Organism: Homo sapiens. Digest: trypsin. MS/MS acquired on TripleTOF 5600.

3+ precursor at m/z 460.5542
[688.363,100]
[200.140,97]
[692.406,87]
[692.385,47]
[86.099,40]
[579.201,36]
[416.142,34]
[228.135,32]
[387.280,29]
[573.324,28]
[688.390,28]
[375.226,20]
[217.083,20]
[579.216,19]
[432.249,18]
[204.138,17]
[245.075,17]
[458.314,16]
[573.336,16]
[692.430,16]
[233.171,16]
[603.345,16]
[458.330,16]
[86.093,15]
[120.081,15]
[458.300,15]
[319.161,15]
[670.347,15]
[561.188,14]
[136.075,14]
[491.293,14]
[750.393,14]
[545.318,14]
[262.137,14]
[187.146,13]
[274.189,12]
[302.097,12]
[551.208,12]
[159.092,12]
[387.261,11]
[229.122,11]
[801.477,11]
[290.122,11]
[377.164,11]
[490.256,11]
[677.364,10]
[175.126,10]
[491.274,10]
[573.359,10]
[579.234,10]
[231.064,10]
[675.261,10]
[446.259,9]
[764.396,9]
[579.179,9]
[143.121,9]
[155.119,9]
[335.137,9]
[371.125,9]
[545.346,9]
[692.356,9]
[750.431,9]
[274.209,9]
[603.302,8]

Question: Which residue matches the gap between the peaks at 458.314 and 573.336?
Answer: The gap comes to 115.022. The residue that fits is aspartate (D), residue mass 115.027.

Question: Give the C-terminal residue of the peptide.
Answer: Arginine [R].

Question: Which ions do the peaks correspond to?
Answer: [(274.189, "y2"), (458.314, "y4"), (573.336, "y5"), (688.363, "y6"), (245.075, "b2"), (302.097, "b3"), (416.142, "b4"), (579.201, "b5"), (670.347, "y6-H2O"), (561.188, "b5-H2O"), (675.261, "b6-NH3"), (217.083, "a2"), (551.208, "a5"), (335.137, "int. GNY"), (86.099, "immonium L/I"), (136.075, "immonium Y")]

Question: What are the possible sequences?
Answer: DEGNYLDDALVR (firm)

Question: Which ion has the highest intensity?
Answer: m/z 688.363 represents y6, namely the last 6 residues (DDALVR), charge 1+.

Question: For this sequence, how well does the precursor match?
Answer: Calculation gives m/z 460.5528, hence an error of +3.1 ppm.